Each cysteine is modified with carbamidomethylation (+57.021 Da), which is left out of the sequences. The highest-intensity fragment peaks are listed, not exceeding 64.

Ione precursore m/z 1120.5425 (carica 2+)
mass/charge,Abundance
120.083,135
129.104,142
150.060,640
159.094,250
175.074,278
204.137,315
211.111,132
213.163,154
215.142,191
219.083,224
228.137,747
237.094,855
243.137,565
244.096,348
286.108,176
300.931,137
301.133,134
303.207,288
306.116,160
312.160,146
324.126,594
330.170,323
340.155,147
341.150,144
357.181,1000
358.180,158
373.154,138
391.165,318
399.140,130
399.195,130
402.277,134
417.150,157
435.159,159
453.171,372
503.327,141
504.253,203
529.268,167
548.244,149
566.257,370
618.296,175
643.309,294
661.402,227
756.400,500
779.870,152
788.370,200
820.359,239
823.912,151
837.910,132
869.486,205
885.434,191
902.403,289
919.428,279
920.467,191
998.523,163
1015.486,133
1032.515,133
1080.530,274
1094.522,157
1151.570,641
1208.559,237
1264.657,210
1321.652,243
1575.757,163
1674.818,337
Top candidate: INEFNSDVLNDKDAVIESSM - 99%
Molecular formula: C94H150N24O37S
Error: +17.4 ppm
Intensity explained: 66%
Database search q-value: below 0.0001
Organism: Carnobacterium divergens
Measured neutral mass: 2239.070 Da
Residues whose order the peaks leave open: I1-N2, S6-D7, D11-A14
Interpreted peaks: 150.060 y1, 237.094 y2, 324.126 y3, 453.171 y4, 566.257 y5, 1094.522 y10, 1208.559 y11, 1321.652 y12, 228.137 b2, 357.181 b3, 504.253 b4, 618.296 b5, 820.359 b7, 919.428 b8, 1032.515 b9, 1575.757 b14, 1674.818 b15, 837.910 b15^2, 219.083 y2-H2O, 306.116 y3-H2O, 435.159 y4-H2O, 548.244 y5-H2O, 211.111 b2-NH3, 340.155 b3-NH3, 902.403 b8-NH3, 1015.486 b9-NH3, 779.870 b14-NH3^2, 175.074 int SS, 213.163 int VL, 215.142 int IE-CO, 243.137 int IE, 244.096 int NE, 312.160 int IES-H2O, 330.170 int IES, 358.180 int NDK, 373.154 int NEF-H2O, 391.165 int NEF, 120.083 immonium F

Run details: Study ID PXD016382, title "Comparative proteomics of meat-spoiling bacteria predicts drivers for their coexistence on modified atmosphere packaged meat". The sample: material: bacterial cells; medium: meat simulation medium; time: exponential growth phase. For digestion, trypsin was used. Note that the data were acquired on Q Exactive HF-X with HCD fragmentation.